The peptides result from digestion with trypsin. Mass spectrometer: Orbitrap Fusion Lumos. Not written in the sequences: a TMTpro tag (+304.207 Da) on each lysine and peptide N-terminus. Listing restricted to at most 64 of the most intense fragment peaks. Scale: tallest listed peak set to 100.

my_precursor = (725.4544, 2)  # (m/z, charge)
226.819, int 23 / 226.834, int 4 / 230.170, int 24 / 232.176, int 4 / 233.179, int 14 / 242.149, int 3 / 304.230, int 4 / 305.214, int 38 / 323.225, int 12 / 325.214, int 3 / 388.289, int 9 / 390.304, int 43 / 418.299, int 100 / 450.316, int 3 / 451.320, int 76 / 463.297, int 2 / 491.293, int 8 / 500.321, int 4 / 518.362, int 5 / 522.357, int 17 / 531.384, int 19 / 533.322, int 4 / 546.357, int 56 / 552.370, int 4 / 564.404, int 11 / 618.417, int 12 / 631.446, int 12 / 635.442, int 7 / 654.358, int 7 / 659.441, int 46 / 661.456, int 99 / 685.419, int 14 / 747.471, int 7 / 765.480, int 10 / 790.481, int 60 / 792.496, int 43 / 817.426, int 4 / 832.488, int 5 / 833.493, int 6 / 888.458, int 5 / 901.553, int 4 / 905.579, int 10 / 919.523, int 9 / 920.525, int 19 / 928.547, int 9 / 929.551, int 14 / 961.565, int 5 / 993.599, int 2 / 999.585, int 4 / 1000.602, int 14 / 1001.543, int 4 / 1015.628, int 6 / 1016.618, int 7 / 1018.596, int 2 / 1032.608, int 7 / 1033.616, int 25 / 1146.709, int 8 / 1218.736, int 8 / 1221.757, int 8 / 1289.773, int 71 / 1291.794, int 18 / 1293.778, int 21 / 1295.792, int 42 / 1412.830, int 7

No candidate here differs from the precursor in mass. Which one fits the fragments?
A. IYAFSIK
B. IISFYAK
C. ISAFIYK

IISFYAK, listed as B.

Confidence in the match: 99%
Identified fragments:
m/z 418.299: b1
m/z 451.320: y1
m/z 390.304: a1
m/z 305.214: whole tag
m/z 531.384: b2
m/z 522.357: y2
m/z 685.419: y3
m/z 618.417: b3
m/z 765.480: b4
m/z 919.523: y5
m/z 928.547: b5
m/z 1032.608: y6
m/z 747.471: b4-18
m/z 833.493: y4 13C
m/z 832.488: y4
m/z 999.585: b6